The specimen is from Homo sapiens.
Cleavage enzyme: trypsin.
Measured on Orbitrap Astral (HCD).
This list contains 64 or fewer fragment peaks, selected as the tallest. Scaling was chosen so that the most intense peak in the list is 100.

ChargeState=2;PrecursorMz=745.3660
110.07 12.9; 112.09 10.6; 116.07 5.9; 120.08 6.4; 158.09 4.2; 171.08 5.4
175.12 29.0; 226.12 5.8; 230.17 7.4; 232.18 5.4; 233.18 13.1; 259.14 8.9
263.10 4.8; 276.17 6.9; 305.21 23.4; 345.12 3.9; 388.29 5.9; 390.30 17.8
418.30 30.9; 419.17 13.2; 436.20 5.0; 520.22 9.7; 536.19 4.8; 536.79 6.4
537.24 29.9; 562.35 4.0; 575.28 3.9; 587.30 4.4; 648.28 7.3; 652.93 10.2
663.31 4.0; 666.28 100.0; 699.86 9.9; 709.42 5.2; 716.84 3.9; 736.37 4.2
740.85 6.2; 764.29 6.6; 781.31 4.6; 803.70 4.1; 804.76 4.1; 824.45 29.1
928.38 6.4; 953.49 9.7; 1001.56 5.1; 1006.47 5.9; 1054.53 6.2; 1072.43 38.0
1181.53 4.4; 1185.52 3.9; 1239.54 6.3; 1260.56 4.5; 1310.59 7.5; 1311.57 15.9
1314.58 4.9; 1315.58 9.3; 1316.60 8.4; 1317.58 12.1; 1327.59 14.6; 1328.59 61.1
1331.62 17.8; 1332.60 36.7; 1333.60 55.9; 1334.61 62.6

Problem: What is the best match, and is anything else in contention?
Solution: [+304.2071]-IGSFDETC[+57.0215]TR
Assignment confidence: 0.99

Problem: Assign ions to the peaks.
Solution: imm(R-NH3) at 112.09, imm(F) at 120.08, y1-NH3 at 158.09, y1 at 175.12, y2-NH3 at 259.14, int FD at 263.10, y2 at 276.17, whole tag at 305.21, a1 at 390.30, b1 at 418.30, y3-NH3 at 419.17, y3 at 436.20, y4-NH3 at 520.22, y4 at 537.24, b3 at 562.35, y5-H2O at 648.28, y5 at 666.28, b4 at 709.42, precursor-H2O++ at 736.37, y6-NH3 at 764.29, y6 at 781.31, b5 at 824.45, y7 at 928.38, b6 at 953.49, b7 at 1054.53, y9 at 1072.43

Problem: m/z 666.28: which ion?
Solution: m/z 666.28 is identified as y5, representing the last 5 residues (ETCTR), charge 1+.

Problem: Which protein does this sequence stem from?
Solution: 3-phosphoinositide-dependent protein kinase 1 (PDPK1, O15530), residues 174 to 183; number of other genes with the same peptide: 1.

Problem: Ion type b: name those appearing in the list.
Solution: b1, b3, b4, b5, b6 and b7.